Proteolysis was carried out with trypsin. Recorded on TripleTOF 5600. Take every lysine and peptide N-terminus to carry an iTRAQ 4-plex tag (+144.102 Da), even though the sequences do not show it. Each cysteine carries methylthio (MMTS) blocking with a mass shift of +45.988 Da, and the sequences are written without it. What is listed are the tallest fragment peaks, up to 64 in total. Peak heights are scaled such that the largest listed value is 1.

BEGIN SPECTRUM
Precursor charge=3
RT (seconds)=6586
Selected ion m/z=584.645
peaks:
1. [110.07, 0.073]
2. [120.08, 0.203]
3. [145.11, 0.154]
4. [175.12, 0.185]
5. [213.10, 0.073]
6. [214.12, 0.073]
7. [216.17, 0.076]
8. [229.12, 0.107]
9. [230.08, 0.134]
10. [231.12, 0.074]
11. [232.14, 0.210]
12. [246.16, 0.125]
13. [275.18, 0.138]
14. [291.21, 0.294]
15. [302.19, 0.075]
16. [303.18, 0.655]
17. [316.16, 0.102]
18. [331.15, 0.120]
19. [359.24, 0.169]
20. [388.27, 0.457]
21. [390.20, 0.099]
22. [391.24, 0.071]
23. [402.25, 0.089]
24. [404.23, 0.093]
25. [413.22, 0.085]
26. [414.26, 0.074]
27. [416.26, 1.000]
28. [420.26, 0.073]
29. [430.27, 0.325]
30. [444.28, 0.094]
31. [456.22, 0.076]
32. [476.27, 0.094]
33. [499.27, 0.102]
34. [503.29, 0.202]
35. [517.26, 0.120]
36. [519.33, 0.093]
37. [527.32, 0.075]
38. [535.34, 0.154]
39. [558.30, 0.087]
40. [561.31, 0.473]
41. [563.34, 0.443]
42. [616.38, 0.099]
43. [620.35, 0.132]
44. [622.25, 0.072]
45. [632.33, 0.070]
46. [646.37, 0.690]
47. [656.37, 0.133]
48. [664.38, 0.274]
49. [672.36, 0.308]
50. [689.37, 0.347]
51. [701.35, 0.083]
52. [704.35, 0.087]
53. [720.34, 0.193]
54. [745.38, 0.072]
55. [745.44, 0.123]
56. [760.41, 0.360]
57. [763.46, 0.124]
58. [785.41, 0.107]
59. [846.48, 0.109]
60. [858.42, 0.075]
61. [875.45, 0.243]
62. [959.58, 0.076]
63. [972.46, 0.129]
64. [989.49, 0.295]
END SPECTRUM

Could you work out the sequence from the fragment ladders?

Precursor: m/z 584.645; charge: 3+; neutral mass: 1750.913 Da.

y series | from C-terminus | start H2O + H+ (19.018):
y1 175.12: +156.10 = R
y2 246.16: +71.04 = A
y3 359.24: +113.08 = L/I
y4 430.27: +71.03 = A
y5 561.31: +131.04 = M
y6 689.37: +128.06 = Q
y7 760.41: +71.04 = A
y8 875.45: +115.04 = D
y9 989.49: +114.04 = N
Gap from the last y ion to MH+: 762.43 = an unread stretch

Stepping through the b ions from the N-terminus, beginning from a proton (1.007):
b1 232.14: +231.13 = S with the terminal +144.10
b2 303.18: +71.04 = A
b3 416.26: +113.08 = L/I
b4 563.34: +147.08 = F
b5 664.38: +101.04 = T
b6 763.46: +99.08 = V

Record: peptide SAIFTVNDAQMALAR, matched; mass 1750.916 Da, calculated. Telling L from I takes more than these masses.

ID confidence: almost certain, 99%
Identified fragments: 120.08 [imm. F], 175.12 [y1], 232.14 [b1], 246.16 [y2], 275.18 [a2], 303.18 [b2], 331.15 [int. AQM], 359.24 [y3], 388.27 [a3], 416.26 [b3], 430.27 [y4], 535.34 [a4], 561.31 [y5], 563.34 [b4], 646.37 [b5-18], 664.38 [b5], 672.36 [y6-17], 689.37 [y6], 745.44 [b6-18], 760.41 [y7], 763.46 [b6], 858.42 [y8-17], 875.45 [y8], 972.46 [y9-17], 989.49 [y9]